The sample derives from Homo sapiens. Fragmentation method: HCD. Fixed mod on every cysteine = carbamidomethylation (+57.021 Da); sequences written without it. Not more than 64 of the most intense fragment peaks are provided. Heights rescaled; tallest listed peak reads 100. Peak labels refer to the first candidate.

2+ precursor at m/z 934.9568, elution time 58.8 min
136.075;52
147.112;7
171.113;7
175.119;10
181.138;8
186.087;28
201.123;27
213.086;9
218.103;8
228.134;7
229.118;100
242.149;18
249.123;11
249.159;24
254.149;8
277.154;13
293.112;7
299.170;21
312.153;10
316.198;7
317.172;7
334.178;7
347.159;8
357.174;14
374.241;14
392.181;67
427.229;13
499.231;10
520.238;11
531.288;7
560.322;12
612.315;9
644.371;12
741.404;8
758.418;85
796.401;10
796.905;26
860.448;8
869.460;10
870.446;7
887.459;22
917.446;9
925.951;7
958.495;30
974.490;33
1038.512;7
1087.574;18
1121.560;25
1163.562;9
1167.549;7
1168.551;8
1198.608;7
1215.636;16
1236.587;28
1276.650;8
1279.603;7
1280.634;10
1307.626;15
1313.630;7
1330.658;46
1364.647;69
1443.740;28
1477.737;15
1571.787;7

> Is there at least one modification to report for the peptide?
No modifications to list.

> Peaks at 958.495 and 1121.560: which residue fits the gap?
The residue matching the gap of 163.065 is tyrosine (Y), residue mass 163.063.

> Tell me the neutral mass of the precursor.
Taking the proton mass 1.00728 off the m/z and then multiplying by 2 gives 1867.899 Da.

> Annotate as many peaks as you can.
147.112: y(1)
374.241: y(3)
560.322: y(4)
758.418: y(6)
887.459: y(7)
958.495: y(8)
1121.560: y(9)
1236.587: y(10)
1307.626: y(11)
1364.647: y(12)
1477.737: y(13)
229.118: b(2)
392.181: b(3)
201.123: a(2)
925.951: precursor-H2O 2+
171.113: int(LG)
228.134: int(NL)
242.149: int(LGA)
249.159: int(YL-CO)
277.154: int(YL)
293.112: int(EY)
334.178: int(YLG)
357.174: int(LGAD)
499.231: int(PTWN)
612.315: int(PTWNL)
136.075: immonium Y

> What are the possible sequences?
1. VEYLGADYAEPTWNLK, almost certain

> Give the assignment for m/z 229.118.
The signal at m/z 229.118 is annotated b(2): the first 2 residues (VE), charge 1+.